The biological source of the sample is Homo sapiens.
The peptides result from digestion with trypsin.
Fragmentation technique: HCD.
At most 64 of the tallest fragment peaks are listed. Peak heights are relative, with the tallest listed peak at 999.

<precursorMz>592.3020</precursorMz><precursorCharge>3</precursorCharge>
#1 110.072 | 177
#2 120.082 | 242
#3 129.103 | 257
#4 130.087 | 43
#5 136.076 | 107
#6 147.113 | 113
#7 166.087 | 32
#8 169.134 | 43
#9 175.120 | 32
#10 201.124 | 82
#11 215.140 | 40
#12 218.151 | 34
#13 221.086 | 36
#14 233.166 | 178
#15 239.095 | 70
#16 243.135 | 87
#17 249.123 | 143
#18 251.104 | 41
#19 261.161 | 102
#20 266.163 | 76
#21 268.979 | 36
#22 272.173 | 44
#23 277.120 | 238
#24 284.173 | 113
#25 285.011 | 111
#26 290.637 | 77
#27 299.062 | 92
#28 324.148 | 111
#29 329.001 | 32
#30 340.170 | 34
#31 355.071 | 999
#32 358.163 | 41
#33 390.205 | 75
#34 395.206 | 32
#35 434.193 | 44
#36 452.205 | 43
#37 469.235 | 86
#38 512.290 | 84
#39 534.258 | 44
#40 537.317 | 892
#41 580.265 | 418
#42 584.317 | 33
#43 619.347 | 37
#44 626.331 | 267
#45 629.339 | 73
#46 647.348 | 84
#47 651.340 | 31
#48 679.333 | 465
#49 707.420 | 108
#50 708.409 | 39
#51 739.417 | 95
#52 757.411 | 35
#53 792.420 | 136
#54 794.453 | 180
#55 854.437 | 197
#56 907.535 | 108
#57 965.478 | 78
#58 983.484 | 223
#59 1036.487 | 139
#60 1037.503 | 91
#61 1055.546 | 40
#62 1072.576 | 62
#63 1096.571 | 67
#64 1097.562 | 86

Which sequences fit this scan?
HWQQVLEDINVQ[Deamidated]HK (good); else HWQQVLEDIN[Deamidated]VQHK (speculative)
The fragments leave the site open.

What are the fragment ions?
immonium H (110.072), y1-H2O (129.103), y1-NH3 (130.087), y1 (147.113), y2-H2O (266.163), y2 (284.173), b4^2 (290.637), b2 (324.148), b5^2 (340.170), int(LED) (358.163), y3-H2O (395.206), b3-H2O (434.193), b3 (452.205), y4 (512.290), b4 (580.265), y5 (626.331), a5 (651.340), b5 (679.333), y6 (739.417), b6 (792.420), y7 (854.437), y8-H2O (965.478), y8 (983.484), b8 (1036.487), y9 (1096.571)

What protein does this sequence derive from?
Mediator of RNA polymerase II transcription subunit 28 (MED28, Q9H204), residues 138 to 151.

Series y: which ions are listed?
y1, y2, y4, y5, y6, y7, y8 and y9.

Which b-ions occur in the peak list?
b2, b3, b4, b5, b6 and b8.